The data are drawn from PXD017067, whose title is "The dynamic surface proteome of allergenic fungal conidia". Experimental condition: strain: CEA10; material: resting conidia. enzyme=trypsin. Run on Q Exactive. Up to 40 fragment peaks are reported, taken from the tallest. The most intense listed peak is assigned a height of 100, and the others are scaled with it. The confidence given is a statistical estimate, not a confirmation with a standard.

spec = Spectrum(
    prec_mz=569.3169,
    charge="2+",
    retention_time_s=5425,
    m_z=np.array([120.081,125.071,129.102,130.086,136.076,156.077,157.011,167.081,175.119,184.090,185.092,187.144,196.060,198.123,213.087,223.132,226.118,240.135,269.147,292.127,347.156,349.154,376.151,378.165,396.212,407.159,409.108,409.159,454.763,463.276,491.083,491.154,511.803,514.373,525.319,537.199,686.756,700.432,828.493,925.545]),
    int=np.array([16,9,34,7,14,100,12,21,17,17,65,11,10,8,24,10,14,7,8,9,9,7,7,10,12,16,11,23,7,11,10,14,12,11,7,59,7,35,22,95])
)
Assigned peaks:
  925.545 y8
  185.092 a2
  700.432 y6
  213.087 b2
  828.493 y7
  175.119 y1
  511.803 y9++
  514.373 y4
  463.276 y8++
  292.127 b3-H2O
  454.763 y8-NH3++
Peptide: DPPQGEILIR
Certainty: near certain
Mods: none
Elemental formula: C50H84N14O16
Intensity explained: 39%
Cleavages seen: 6 of 9
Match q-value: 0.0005
Source protein: Fatty acid activator Faa4, putative (AFUA_2G09910, Q4X1H9)
Residues: 503-512
Specificity: one end was not made by the enzyme
Stretches of unproven order: G5-E6